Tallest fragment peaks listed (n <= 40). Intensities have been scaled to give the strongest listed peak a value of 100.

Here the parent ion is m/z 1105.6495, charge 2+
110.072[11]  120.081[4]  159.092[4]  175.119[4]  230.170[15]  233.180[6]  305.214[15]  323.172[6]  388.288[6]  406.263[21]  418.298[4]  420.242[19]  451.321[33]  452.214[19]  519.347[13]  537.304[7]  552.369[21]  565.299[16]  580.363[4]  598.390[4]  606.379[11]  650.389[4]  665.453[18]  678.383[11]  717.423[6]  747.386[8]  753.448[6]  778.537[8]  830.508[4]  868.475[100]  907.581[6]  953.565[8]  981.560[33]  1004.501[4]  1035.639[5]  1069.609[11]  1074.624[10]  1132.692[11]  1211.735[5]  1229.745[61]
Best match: (tmtpro)-TISFDIPPQEILTK(tmtpro) [high]
Mods: a TMTpro tag on the N-terminus and a TMTpro tag on K14
Elemental formula: C90[13C]14H170N18[15N]4O29
Monoisotopic mass: 2209.2855 Da
Precursor error: -0.5 ppm
Explained intensity: 77%
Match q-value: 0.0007
Source protein: Stomatin (STOM, P27105)
Taxon: Homo sapiens
Neutral mass: 2209.284 Da
Explained peaks: 120.08 immonium F, 305.21 whole tag, 323.17 internal-PPQ, 406.26 b1, 451.32 y1, 452.21 internal-PPQE, 519.35 b2, 552.37 y2, 565.30 internal-PPQEI, 606.38 b3, 665.45 y3, 678.38 internal-PPQEIL, 753.45 b4, 778.54 y4, 868.48 b5, 907.58 y5, 953.57 a6, 981.56 b6, 1035.64 y6, 1132.69 y7, 1211.74 y8-H2O, 1229.75 y8

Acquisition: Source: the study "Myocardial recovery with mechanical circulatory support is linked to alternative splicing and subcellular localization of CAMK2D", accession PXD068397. Sample source (organism): Homo sapiens. The protease used was trypsin. The spectra were recorded on Q Exactive HF-X. Fragment peaks have been charge-reduced to 1+ wherever their charge could be determined.